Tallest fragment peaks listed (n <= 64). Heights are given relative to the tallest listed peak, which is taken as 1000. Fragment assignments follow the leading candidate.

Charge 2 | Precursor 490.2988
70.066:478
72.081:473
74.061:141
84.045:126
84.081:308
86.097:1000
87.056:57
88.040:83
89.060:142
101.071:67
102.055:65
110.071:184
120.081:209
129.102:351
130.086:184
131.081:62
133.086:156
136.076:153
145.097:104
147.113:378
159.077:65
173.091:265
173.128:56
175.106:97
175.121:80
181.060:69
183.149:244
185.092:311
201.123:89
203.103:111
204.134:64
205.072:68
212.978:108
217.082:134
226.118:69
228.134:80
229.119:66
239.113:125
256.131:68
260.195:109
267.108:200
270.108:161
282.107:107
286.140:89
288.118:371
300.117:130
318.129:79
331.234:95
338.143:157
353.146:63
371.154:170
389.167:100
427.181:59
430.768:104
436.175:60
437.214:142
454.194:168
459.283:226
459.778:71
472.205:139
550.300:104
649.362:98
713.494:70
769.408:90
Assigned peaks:
72.081  V immonium
74.061  T immonium
84.081  K-NH3 immonium
86.097  L/I immonium
102.055  a1
110.071  H immonium
129.102  y1-H2O
130.086  y1-NH3
147.113  y1
239.113  a2
260.195  y2
267.108  b2
331.234  y3
338.143  b3
437.214  b4
550.300  b5
649.362  b6
713.494  y7
Proposed peptide: [+27.9949]-THAVLVALK - fairly high, 85% or something else - very low, 15%
Matched intensity: 42% | Backbone bonds with an ion: 7 of 8 | Neutral mass: 978.583 Da | Order not shown by the fragments: T1-H2

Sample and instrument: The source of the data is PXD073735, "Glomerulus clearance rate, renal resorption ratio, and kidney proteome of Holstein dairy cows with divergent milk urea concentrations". This sample is of Bos taurus origin. The peptides result from digestion with trypsin. For these measurements the instrument was Q Exactive HF.